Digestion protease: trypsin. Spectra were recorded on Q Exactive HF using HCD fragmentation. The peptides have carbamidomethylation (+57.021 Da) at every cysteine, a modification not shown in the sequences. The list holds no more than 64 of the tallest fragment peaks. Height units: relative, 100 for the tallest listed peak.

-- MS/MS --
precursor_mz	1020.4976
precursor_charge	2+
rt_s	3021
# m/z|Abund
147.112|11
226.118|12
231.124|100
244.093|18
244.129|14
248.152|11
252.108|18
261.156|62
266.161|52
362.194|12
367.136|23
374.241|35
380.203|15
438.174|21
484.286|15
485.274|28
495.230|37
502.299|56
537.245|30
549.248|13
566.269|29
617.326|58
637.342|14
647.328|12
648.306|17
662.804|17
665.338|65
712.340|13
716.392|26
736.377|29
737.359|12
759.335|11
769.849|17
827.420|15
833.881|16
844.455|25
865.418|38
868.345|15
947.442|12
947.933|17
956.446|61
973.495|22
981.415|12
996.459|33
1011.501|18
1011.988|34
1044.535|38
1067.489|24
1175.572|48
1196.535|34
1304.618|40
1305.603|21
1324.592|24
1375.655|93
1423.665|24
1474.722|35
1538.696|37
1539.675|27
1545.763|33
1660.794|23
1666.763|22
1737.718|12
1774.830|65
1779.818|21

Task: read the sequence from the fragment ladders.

The precursor at m/z 1020.4976 with charge 2+ has a neutral mass of 2038.981 Da.

y-ion series, C-terminus onward, starting at 19.018 (water plus a proton):
y1 147.112: +128.094 = K
y2 261.156: +114.044 = N
y3 374.241: +113.085 = L/I
y4 502.299: +128.058 = Q
y5 617.326: +115.027 = D
y6 716.392: +99.066 = V
y7 844.455: +128.063 = Q
y8 973.495: +129.040 = E
y9 1044.535: +71.040 = A
y10 1175.572: +131.037 = M
y11 1304.618: +129.046 = E
y12 1375.655: +71.037 = A
y13 1474.722: +99.067 = V
y14 1545.763: +71.041 = A
y15 1660.794: +115.031 = D
y16 1774.830: +114.036 = N
Remaining mass between the last y ion and MH+: 265.16 = maybe H + K; order not shown

b fragments, read from the N-terminus, starting with one proton (1.007):
b2 266.161: +265.154 = maybe H + K; order not shown
b3 380.203: +114.042 = N
b4 495.230: +115.027 = D
b5 566.269: +71.039 = A
b6 665.338: +99.069 = V
b7 736.377: +71.039 = A
b8 865.418: +129.041 = E
b9 996.459: +131.041 = M
b10 1067.489: +71.030 = A
b11 1196.535: +129.046 = E
b12 1324.592: +128.057 = Q
b13 1423.665: +99.073 = V
b14 1538.696: +115.031 = D
b15 1666.763: +128.067 = Q
(MH+ - H2O) less the final b ion: 355.21 = a gap (residues unknown)

Combined: (265.154 Da)NDAVAEMAEQVDQLNK. These steps give only the mass of each gap. Any L could be I.

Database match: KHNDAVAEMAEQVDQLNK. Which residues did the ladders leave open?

265.154: KH, 265.154 by calculation
The whole peptide comes to 2038.974 Da, against 2038.981 measured.

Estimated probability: 0.99
Interpreted peaks:
ion	m/z
y1	147.112
int DQ	244.093
y2-NH3	244.129
b2-H2O	248.152
int HN	252.108
y2	261.156
b2	266.161
b3-H2O	362.194
int HND	367.136
y3	374.241
b3	380.203
int HNDA	438.174
y4-H2O	484.286
y4-NH3	485.274
b4	495.230
y4	502.299
b5-NH3	549.248
b5	566.269
y5	617.326
a6	637.342
b6-H2O	647.328
b6-NH3	648.306
b12++	662.804
b6	665.338
b13++	712.340
y6	716.392
b7	736.377
b14++	769.849
y7-NH3	827.420
b15++	833.881
y7	844.455
b8	865.418
b17++	947.442
y17-NH3++	947.933
y17++	956.446
y8	973.495
b9	996.459
prec-H2O++	1011.501
prec-NH3++	1011.988
y9	1044.535
b10	1067.489
y10	1175.572
b11	1196.535
y11	1304.618
b12	1324.592
y12	1375.655
b13	1423.665
y13	1474.722
b14	1538.696
y14	1545.763
y15	1660.794
b15	1666.763
y16	1774.830
b16	1779.818